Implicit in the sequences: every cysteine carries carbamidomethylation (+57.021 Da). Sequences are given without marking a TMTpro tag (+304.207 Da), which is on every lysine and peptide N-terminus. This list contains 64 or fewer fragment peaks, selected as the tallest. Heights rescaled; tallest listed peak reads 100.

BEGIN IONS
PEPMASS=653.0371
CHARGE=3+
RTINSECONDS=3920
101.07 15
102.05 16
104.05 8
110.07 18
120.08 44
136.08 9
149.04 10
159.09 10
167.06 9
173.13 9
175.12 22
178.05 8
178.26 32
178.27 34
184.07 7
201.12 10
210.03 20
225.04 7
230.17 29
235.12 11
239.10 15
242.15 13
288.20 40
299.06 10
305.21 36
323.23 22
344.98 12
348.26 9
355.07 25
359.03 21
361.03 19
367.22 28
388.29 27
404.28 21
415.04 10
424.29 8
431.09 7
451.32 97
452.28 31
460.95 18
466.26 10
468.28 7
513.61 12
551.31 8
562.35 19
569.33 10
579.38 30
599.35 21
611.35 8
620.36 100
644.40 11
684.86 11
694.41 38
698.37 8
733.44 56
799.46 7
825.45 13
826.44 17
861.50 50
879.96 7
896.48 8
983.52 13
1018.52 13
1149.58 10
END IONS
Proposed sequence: VSELQLSAMDQK
ID confidence: secure
Could also be: nothing close
Theoretical neutral mass: 1956.0847 Da | Precursor error: +2.4 ppm | Protein match: Mitotic spindle assembly checkpoint protein MAD1 (Mad1l1, Q9WTX8) | Protein positions: 166-177 | Protein's organism: Mus musculus | Neutral mass: 1956.089 Da
Annotation: [(101.07, "Q immonium"), (102.05, "E immonium"), (104.05, "M immonium"), (305.21, "intact tag"), (404.28, "b1"), (451.32, "y1"), (562.35, "y2-17"), (579.38, "y2"), (620.36, "b3"), (694.41, "y3"), (733.44, "b4"), (825.45, "y4"), (861.50, "b5"), (896.48, "y5"), (983.52, "y6")]

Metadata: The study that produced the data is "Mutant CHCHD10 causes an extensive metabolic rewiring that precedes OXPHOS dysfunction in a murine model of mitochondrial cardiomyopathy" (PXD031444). Sample: Mus musculus. Conditions of this sample: material: heart. Proteins were digested with trypsin. Acquisition details: instrument Orbitrap Fusion Lumos, fragmentation HCD.